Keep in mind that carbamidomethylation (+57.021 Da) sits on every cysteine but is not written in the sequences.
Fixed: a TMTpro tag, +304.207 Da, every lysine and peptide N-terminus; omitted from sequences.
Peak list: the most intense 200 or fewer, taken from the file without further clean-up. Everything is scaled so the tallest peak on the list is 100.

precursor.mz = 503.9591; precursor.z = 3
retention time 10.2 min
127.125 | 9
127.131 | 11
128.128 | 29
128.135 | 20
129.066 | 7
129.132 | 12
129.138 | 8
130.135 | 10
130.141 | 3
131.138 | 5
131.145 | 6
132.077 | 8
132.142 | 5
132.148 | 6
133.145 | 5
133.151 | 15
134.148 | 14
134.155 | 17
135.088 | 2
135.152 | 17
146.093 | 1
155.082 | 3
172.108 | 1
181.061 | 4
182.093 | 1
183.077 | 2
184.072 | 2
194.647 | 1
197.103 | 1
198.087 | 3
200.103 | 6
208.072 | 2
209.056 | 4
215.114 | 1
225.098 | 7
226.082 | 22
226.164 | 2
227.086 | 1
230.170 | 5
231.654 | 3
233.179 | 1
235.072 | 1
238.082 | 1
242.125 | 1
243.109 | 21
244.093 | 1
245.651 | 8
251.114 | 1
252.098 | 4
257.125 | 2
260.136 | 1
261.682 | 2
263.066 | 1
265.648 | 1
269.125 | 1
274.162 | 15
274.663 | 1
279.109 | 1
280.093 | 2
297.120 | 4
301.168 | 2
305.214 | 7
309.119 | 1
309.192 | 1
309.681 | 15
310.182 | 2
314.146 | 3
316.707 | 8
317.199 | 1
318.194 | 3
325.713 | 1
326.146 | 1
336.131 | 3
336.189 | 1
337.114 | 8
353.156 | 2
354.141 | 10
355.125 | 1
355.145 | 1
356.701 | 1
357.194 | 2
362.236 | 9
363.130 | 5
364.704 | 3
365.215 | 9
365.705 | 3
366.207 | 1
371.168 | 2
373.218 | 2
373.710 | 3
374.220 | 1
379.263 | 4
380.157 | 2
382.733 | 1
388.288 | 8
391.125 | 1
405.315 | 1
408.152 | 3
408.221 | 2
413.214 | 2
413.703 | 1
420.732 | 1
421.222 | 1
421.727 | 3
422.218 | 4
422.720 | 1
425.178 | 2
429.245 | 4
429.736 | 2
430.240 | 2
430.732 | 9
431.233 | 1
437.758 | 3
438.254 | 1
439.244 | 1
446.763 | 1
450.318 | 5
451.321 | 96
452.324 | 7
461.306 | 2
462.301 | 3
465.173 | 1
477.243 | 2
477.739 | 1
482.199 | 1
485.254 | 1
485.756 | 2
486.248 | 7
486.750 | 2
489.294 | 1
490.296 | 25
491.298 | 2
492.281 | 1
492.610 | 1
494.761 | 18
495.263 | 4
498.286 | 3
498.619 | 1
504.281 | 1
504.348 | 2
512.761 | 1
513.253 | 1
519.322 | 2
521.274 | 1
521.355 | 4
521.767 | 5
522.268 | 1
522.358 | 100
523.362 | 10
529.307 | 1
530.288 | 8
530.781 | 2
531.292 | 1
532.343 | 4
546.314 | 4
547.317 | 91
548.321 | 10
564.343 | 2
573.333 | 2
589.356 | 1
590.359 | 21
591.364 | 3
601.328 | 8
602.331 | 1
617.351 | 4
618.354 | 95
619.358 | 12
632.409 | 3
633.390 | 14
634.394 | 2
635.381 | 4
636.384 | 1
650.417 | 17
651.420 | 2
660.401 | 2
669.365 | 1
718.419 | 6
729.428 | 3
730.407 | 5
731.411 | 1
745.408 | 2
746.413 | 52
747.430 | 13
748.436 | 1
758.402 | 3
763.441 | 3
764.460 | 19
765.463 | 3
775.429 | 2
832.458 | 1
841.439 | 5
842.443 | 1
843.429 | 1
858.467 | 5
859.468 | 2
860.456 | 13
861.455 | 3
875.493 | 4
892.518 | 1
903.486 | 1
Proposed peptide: GQGAQNQAK
Match confidence: confident
Other possibilities: none
Calculated monoisotopic mass: 1508.8556 Da | Mass error: -0.1 ppm | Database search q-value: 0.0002 | Precursor neutral mass: 1508.855 Da | Stretches of unproven order: none
What each peak is:
mz,ion
127.125,tag reporter
127.131,tag reporter
128.128,tag reporter
128.135,tag reporter
129.066,GA internal
129.132,tag reporter
129.138,tag reporter
130.135,tag reporter
130.141,tag reporter
131.138,tag reporter
131.145,tag reporter
132.142,tag reporter
132.148,tag reporter
133.145,tag reporter
133.151,tag reporter
134.148,tag reporter
134.155,tag reporter
135.152,tag reporter
172.108,AQ-CO internal
200.103,AQ internal
215.114,QN-CO internal
226.164,y1++
243.109,QN internal
257.125,QGA internal
261.682,y2++
305.214,intact tag
314.146,AQN internal
317.199,y3-NH3++
325.713,y3++
362.236,b1+
371.168,QNQ internal
382.733,y4++
438.254,y5-NH3++
446.763,y5++
451.321,y1+
452.324,y1+ M+1
462.301,a2+
490.296,b2+
491.298,b2+ M+1
498.286,p-NH3+++
498.619,p-NH3+++ M+1
504.348,y2-H2O+
519.322,a3+
522.358,y2+
523.362,y2+ M+1
529.307,b3-H2O+
530.288,b3-NH3+
531.292,b3-NH3+ M+1
547.317,b3+
548.321,b3+ M+1
590.359,a4+
591.364,a4+ M+1
601.328,b4-NH3+
602.331,b4-NH3+ M+1
618.354,b4+
619.358,b4+ M+1
632.409,y3-H2O+
633.390,y3-NH3+
634.394,y3-NH3+ M+1
650.417,y3+
651.420,y3+ M+1
718.419,a5+
746.413,b5+
747.430,y4-NH3+
748.436,y4-NH3+ M+1
764.460,y4+
765.463,y4+ M+1
832.458,a6+
843.429,b6-NH3+
860.456,b6+
861.455,b6+ M+1
875.493,y5-NH3+
892.518,y5+

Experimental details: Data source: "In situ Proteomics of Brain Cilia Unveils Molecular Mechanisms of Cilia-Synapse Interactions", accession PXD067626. Organism: Mus musculus. Experimental condition: extract: streptavidin-enriched biotinylated proteins; fraction: fraction 6. Protease for the digest: trypsin. Ions fragmented via HCD.